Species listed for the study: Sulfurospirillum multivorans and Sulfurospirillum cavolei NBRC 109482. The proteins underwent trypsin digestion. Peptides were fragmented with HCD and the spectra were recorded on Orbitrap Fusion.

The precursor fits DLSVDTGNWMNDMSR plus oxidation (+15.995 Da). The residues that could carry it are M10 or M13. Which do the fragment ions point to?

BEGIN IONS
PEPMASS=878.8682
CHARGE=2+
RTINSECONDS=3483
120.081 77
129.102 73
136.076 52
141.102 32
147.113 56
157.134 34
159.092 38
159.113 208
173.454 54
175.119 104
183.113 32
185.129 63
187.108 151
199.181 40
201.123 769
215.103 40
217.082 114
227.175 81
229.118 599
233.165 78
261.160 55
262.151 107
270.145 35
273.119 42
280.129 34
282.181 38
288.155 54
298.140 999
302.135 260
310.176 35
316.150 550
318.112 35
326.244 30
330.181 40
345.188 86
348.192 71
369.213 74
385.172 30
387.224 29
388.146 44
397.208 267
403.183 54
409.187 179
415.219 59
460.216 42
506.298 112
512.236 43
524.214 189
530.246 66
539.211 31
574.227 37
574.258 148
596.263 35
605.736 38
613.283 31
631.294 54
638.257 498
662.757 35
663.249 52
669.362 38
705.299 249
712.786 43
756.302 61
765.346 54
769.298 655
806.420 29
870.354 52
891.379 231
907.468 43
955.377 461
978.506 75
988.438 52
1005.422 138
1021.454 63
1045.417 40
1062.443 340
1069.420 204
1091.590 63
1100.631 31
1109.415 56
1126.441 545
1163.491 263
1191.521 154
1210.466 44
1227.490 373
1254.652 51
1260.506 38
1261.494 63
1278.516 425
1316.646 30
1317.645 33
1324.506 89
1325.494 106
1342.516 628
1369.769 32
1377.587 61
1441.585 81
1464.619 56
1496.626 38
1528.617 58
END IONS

The site of modification is M13; the peptide is DLSVDTGNWMNDM[Oxidation]SR. M13 accounts for y3 at 409.187, y4 at 524.214 and y5 at 638.257, which M10 cannot do.

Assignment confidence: 0.99
Marked peaks: 159.092 -> Imm-W, 159.113 -> int. SV-CO, 175.119 -> y1, 187.108 -> int. SV, 201.123 -> a2, 215.103 -> int. VD, 217.082 -> int. DT, 229.118 -> b2, 262.151 -> y2, 273.119 -> int. TGN, 288.155 -> a3, 298.140 -> b3-H2O, 302.135 -> int. SVD, 316.150 -> b3, 345.188 -> y3-CH4SO, 387.224 -> a4, 388.146 -> int. DTGN, 397.208 -> b4-H2O, 403.183 -> int. SVDT, 409.187 -> y3, 415.219 -> b4, 460.216 -> y4-CH4SO, 512.236 -> b5-H2O, 524.214 -> y4, 530.246 -> b5, 574.258 -> y5-CH4SO, 605.736 -> y10-NH3++, 613.283 -> b6-H2O, 631.294 -> b6, 638.257 -> y5, 662.757 -> y11-H2O++, 663.249 -> y11-NH3++, 705.299 -> y6-CH4SO, 712.786 -> y12-NH3++, 756.302 -> y13-NH3++, 769.298 -> y6, 870.354 -> p-NH3++, 891.379 -> y7-CH4SO, 955.377 -> y7, 988.438 -> b9, 1005.422 -> y8-CH4SO, 1062.443 -> y9-CH4SO, 1069.420 -> y8, 1109.415 -> y9-NH3, 1126.441 -> y9, 1163.491 -> y10-CH4SO, 1210.466 -> y10-NH3, 1227.490 -> y10, 1278.516 -> y11-CH4SO, 1324.506 -> y11-H2O, 1325.494 -> y11-NH3, 1342.516 -> y11, 1377.587 -> y12-CH4SO, 1441.585 -> y12, 1464.619 -> y13-CH4SO, 1528.617 -> y13